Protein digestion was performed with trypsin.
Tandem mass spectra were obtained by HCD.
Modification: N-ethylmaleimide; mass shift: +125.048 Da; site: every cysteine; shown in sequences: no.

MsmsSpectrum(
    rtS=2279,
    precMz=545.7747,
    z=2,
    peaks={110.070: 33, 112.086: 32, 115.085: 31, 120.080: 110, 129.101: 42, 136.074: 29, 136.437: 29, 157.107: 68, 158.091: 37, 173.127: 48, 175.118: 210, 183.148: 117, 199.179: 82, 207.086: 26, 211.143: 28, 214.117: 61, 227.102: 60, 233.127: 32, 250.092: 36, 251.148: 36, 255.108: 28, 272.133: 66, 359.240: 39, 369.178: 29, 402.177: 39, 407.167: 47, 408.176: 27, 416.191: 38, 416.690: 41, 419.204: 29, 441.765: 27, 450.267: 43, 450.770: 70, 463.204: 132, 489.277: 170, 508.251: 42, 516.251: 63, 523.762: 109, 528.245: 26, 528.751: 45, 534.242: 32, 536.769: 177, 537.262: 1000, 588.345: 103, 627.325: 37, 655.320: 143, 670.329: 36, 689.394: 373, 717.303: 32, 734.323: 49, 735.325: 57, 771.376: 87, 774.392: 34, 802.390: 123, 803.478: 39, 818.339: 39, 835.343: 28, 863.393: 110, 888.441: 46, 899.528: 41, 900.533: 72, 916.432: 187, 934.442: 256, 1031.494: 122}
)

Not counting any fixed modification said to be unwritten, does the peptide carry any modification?
Nope.

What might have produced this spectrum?
RYTSFFNR [99%]

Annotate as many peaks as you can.
112.086 imm R-NH3, 120.080 imm F, 136.074 imm Y, 157.107 y1-H2O+, 158.091 y1-NH3+, 175.118 y1+, 272.133 y2-NH3+, 419.204 y3-NH3+, 508.251 b4+, 536.769 prec-H2O++, 537.262 prec-NH3++, 627.325 a5+, 655.320 b5+, 670.329 y5+, 771.376 y6+, 774.392 a6+, 802.390 b6+, 888.441 a7+, 916.432 b7+, 934.442 y7+

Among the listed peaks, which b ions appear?
b4, b5, b6 and b7.

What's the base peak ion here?
Assignment for m/z 537.262: prec-NH3++, i.e. the whole peptide after loss of ammonia.

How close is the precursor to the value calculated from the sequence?
Error -0.7 ppm vs. calculated m/z 545.7751.

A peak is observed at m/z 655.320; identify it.
Ion b5+ is the peak at m/z 655.320: the first 5 residues (RYTSF), charge 1+.